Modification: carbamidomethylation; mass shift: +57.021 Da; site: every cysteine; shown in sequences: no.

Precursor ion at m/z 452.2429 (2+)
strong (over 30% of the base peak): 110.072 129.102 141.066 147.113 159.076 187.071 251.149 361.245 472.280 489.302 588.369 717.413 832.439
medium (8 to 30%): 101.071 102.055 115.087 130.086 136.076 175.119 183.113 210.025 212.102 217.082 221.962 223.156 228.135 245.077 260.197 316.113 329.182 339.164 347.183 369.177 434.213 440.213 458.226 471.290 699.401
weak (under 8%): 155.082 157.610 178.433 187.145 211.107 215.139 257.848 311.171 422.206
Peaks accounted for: 147.113: y1, 260.197: y2, 361.245: y3, 489.302: y4, 588.369: y5, 717.413: y6, 832.439: y7, 187.071: b2, 316.113: b3, 129.102: y1-H2O, 130.086: y1-NH3, 471.290: y4-H2O, 472.280: y4-NH3, 699.401: y6-H2O, 159.076: a2, 187.145: internal-TL-CO, 215.139: internal-TL, 217.082: internal-DE-CO, 228.135: internal-VQ, 245.077: internal-DE, 311.171: internal-VQT-H2O, 329.182: internal-VQT, 458.226: internal-EVQT, 101.071: imm(Q), 102.055: imm(E)
Putative peptide: ADEVQTLK
Confidence: confident
PTMs: none | Precursor mass error: +0.4 ppm | Intensity explained: 63% | Bond coverage: 7 of 7 | Measured neutral mass: 902.471 Da

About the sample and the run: Proteolytic enzyme: trypsin. What were the spectra measured on? Orbitrap Fusion. Processing: isotope clusters collapsed and converted to charge 1; other peaks left as measured.